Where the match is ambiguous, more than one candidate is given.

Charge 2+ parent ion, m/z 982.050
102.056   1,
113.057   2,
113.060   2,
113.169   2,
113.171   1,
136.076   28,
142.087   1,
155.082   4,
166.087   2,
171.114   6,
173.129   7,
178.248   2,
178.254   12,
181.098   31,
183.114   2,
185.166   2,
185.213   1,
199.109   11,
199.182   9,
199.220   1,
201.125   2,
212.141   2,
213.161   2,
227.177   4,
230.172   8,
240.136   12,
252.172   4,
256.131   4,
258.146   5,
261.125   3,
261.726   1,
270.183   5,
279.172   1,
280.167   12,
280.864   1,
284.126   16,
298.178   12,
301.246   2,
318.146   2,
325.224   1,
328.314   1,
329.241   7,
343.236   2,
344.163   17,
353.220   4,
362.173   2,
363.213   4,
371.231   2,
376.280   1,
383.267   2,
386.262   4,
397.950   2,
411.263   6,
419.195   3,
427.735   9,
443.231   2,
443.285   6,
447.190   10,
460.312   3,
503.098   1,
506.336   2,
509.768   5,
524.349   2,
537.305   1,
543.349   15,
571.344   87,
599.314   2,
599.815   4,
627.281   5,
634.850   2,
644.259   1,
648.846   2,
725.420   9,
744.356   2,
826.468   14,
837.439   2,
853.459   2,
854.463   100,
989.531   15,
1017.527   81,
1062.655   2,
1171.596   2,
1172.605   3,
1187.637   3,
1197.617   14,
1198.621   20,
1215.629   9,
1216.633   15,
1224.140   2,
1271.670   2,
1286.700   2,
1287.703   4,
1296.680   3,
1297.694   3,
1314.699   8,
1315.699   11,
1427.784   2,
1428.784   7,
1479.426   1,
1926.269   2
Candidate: (tmt)-VGGQPGEYPTVLIGSIF
Est. probability: 0.99
Chemical formula: C89[13C]4H144N19[15N]O26
Calculated mass: 1962.0665 Da
Bonds covered: 12 of 16
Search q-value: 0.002
Residues whose order the peaks leave open: P5-G6, P9-T10, I13-S15
Fragment ions:
imm(E) 102.056
imm(Y) 136.076
internal PG 155.082
y1 166.087
internal IG 171.114
internal TV-CO 173.129
internal PT-H2O 181.098
internal TV-H2O 183.114
internal VL-CO 185.166
internal PT 199.109
internal LI-CO 199.182
internal TV 201.125
internal VL 213.161
internal LI 227.177
intact tag 230.172
internal IGS-H2O 240.136
internal IGS 258.146
internal YP 261.125
y2 279.172
internal PTV-H2O 280.167
internal PGE 284.126
internal PTV 298.178
a1 301.246
b1 329.241
internal YPT-H2O 344.163
internal YPT 362.173
internal LIGS 371.231
internal VLIG 383.267
b2 386.262
internal PTVL 411.263
b3 443.285
internal PGEY 447.190
internal PTVLI 524.349
a4 543.349
b4 571.344
b6 725.420
a7 826.468
b7-NH3 837.439
b7 854.463
a8 989.531
b8 1017.527
a10 1187.637
b10-H2O 1197.617
b10-H2O M+1 1198.621
b10 1215.629
a11 1286.700
b11-H2O 1296.680
b11-H2O M+1 1297.694
b11 1314.699
b11 M+1 1315.699
b12 1427.784

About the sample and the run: The biological source of the sample is Desulfitobacterium hafniense DCB-2. Peptides were produced with trypsin as the protease. Fragment spectra were generated by HCD and measured on Orbitrap Fusion Lumos.